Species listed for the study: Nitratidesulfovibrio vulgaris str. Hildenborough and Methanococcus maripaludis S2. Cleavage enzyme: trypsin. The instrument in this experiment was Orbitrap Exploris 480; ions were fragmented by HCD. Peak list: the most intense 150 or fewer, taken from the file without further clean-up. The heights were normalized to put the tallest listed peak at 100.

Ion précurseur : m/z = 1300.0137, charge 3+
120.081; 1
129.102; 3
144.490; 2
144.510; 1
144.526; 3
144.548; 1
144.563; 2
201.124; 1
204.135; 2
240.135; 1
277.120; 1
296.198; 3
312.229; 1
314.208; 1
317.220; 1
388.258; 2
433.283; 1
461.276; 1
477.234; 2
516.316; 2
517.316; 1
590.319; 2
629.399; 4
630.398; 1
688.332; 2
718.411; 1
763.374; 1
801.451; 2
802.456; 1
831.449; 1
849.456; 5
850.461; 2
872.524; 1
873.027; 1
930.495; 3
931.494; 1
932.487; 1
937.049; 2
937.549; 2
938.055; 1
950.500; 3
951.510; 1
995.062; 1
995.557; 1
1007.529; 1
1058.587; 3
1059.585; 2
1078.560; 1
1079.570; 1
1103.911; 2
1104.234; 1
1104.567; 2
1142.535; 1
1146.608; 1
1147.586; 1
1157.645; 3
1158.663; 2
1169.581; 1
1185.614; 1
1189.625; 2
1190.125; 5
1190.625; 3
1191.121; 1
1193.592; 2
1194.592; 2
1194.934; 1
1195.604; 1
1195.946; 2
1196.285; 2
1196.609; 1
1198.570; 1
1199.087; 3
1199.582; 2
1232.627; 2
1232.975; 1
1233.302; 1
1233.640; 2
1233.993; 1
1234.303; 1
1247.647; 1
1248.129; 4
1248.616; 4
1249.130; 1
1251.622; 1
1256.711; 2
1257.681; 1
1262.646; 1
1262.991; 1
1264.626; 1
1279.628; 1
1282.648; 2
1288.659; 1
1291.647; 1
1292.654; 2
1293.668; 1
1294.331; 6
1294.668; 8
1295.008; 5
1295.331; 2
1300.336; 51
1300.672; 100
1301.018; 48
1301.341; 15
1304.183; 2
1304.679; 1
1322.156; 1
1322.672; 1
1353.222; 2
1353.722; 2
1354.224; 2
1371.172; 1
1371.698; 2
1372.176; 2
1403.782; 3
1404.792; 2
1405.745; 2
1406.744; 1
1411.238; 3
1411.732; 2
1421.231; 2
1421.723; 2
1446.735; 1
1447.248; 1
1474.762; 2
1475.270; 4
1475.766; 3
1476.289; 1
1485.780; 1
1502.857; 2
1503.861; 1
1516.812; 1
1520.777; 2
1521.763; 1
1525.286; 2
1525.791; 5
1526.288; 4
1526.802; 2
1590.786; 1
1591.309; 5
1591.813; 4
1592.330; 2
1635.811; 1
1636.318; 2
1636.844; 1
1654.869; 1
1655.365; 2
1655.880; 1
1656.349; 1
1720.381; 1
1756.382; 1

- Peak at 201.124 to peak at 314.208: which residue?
  Difference 113.084, in line with leucine or isoleucine (L/I) (residue mass 113.084).

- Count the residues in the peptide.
  37 residues long.

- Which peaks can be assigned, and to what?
  y2 +GK: 204.135
y3 +I: 317.220
y4 +A: 388.258
y6 +GA: 516.316
y7 +I: 629.399
y9 +GD: 801.451
y10 +E: 930.495
y11 +K: 1058.587
y12 +V: 1157.645
y13 +V: 1256.711
y14 +F: 1403.782
y15 +V: 1502.857
y17++ +KI: 872.524
y18++ +E: 937.049
y23++: 1189.625
y26++ +VID: 1353.222
y29++ +GAD: 1474.762
y30++ +T: 1525.286
y31++ +M: 1590.786
y32++ +K: 1654.869
y34+++ +FE: 1195.604
y35+++ +L: 1233.302
b2 +IS: 201.124
b3 +L: 314.208
b4 +F: 461.276
b5 +E: 590.319
b6 +K: 718.411
b7 +M: 849.456
b8 +T: 950.500
b9 +G: 1007.529
b10 +A: 1078.560
b11 +D: 1193.592
b12 +V: 1292.654
b13 +I: 1405.745
b14 +D: 1520.777
b22++: 1198.570
b23++ +V: 1248.129
b25++ +FV: 1371.172
b32++: 1720.381
y1-H2O: 129.102
b3-H2O: 296.198
b7-H2O: 831.449
b8-H2O: 932.487
a4: 433.283
precursor-NH3+++: 1294.331
FE internal: 277.120
SLFE internal: 477.234
immonium F: 120.081
y6 isotope: 517.316
y7 isotope: 630.398
y9 isotope: 802.456
b7 isotope: 850.461
y17++ isotope: 873.027
y10 isotope: 931.494
y18++ isotope: 937.549
y18++ 2nd isotope: 938.055
b8 isotope: 951.510
y11 isotope: 1059.585
b10 isotope: 1079.570
y23++ isotope: 1190.125
y23++ 2nd isotope: 1190.625
y23++ 3rd isotope: 1191.121
b11 isotope: 1194.592
y34+++ isotope: 1195.946
y34+++ 2nd isotope: 1196.285
y34+++ 3rd isotope: 1196.609
y35+++ isotope: 1233.640
b12 isotope: 1293.668
precursor-NH3+++ isotope: 1294.668
precursor-NH3+++ 2nd isotope: 1295.008
precursor-NH3+++ 3rd isotope: 1295.331
y26++ isotope: 1353.722
y26++ 2nd isotope: 1354.224
y14 isotope: 1404.792
b13 isotope: 1406.744
y29++ isotope: 1475.270
y29++ 2nd isotope: 1475.766
y15 isotope: 1503.861
y30++ isotope: 1525.791
y30++ 2nd isotope: 1526.288
y30++ 3rd isotope: 1526.802
y32++ isotope: 1655.365
y32++ 2nd isotope: 1655.880

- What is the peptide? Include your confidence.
  ISLFEKMTGADVIDSTSDDEKIVFVVKEGDIGAAIGK (prob. 0.99)